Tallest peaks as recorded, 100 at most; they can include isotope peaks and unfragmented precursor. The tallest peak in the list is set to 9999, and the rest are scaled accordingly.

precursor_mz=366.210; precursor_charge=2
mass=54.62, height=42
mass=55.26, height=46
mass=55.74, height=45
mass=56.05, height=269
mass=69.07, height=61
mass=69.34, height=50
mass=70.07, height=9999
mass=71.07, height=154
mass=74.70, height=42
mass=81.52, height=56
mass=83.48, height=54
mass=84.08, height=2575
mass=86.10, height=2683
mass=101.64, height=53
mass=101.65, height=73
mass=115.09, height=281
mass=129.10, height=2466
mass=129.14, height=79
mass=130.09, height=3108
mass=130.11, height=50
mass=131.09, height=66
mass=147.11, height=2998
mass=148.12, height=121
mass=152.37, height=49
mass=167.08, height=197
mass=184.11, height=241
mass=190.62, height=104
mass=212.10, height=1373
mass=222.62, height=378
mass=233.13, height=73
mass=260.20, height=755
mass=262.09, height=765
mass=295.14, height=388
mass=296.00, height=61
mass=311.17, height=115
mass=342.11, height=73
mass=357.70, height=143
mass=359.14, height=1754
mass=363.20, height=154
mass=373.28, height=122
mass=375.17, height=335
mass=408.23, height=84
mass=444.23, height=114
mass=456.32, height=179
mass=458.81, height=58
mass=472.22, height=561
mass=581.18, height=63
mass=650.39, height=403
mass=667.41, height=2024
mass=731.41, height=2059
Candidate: SVGMPLK, probability 80%
Peak identities: 147.11 = y1, 260.20 = y2, 375.17 = b4, 472.22 = b5, 129.10 = y1-H2O, 130.09 = y1-NH3, 444.23 = a5, 357.70 = precursor-NH3²⁺, 731.41 = precursor, 70.07 = imm(P), 84.08 = imm(K-NH3), 86.10 = imm(L/I), 71.07 = imm(P) M+1, 130.11 = y1-H2O M+1, 131.09 = y1-NH3 M+1, 148.12 = y1 M+1

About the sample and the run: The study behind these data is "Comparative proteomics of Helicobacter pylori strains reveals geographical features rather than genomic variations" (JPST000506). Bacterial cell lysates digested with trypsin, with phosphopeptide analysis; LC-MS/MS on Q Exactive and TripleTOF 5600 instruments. Recorded for this sample: organism: Helicobacter pylori. enzyme=trypsin.